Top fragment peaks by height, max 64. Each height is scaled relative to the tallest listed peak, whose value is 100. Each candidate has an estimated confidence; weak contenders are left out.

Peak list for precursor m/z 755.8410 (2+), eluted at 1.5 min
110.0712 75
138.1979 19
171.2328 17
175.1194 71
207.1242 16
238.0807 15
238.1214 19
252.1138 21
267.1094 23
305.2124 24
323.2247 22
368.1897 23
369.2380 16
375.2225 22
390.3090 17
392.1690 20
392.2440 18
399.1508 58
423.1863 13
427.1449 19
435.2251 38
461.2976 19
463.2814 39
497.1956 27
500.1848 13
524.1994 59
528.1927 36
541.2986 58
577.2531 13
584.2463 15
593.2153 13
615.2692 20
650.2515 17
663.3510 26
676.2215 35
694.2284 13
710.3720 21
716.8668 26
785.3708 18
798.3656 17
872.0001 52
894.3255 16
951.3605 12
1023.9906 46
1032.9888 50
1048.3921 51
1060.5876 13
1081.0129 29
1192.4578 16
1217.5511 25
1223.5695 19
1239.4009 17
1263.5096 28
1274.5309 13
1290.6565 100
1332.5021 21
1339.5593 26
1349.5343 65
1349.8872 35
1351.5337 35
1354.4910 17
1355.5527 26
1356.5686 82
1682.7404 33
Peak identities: 175.1194 is y1 +R; 392.1690 is y3 +C[+57.0215]G; 650.2515 is y5 +EE; 894.3255 is y7 +ED; 1048.3921 is y9 +PG; 392.2440 is b1 +[+304.2071]-S; 463.2814 is b2 +A; 305.2124 is intact tag
Top candidate: [+304.2071]-SAPGEDEEC[+57.0215]GR 90%
Elemental formula: C53[13C]7H96N16[15N]2O25S | Calculated monoisotopic mass: 1509.6690 Da | Mass error: -1.0 ppm | Protein match: Sortilin (SORT1, Q99523) | Residues: 78-88 | Protein's organism: Homo sapiens | Order not shown by the fragments: P3-G4, E5-D6, C9-G10

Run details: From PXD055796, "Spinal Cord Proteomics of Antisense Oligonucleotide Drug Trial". Species sampled: Homo sapiens. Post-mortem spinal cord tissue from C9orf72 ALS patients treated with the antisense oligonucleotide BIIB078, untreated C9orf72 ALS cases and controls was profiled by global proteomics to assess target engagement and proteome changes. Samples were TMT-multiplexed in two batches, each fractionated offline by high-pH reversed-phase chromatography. Sample conditions: run type: fraction series; material: spinal cord tissue; extract: high-pH reversed-phase peptide fraction; fraction: 28. The protein sample was treated with trypsin for digestion. Mass spectrometer: Orbitrap Astral. Fragmentation method: HCD.